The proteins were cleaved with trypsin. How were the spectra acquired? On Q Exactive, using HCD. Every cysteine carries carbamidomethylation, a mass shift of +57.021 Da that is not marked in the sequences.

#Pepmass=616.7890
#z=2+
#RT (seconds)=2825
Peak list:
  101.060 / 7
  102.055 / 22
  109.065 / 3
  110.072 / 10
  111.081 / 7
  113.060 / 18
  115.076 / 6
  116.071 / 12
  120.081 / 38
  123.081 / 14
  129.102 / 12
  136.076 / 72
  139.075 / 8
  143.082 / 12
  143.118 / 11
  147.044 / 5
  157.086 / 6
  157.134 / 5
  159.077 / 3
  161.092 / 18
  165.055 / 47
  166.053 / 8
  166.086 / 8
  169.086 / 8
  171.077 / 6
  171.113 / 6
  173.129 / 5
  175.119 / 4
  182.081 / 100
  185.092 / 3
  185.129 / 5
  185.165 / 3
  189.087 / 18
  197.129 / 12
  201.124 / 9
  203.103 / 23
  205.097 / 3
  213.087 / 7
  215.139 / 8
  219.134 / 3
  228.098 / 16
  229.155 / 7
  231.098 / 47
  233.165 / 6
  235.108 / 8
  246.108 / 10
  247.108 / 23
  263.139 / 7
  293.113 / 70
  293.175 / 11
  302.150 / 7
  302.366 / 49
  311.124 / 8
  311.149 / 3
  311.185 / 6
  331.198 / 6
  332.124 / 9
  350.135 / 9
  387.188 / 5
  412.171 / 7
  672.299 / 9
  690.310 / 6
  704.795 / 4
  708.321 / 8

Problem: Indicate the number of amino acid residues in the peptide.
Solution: The peptide is 11 residues long.

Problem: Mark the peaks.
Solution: 182.081 is y(1) +Y; 311.124 is y(2) +E; 412.171 is y(3) +T; 189.087 is b(2) +ST; 246.108 is b(3) +G; 708.321 is b(7); 293.113 is y(2)-18; 171.077 is b(2)-18; 228.098 is b(3)-18; 690.310 is b(7)-18; 161.092 is a(2); 143.118 is internal GI-28; 159.077 is internal TG; 171.113 is internal GI; 197.129 is internal LT-18; 203.103 is internal TE-28; 213.087 is internal TE-18; 215.139 is internal LT; 231.098 is internal TE; 235.108 is internal SF; 332.124 is internal DSF-18; 350.135 is internal DSF; 387.188 is internal TGID; 102.055 is imm(E); 120.081 is imm(F); 136.076 is imm(Y)

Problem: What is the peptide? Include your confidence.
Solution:
* STGIDSFLTEY (0.99)

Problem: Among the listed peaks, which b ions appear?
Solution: b2, b3 and b7.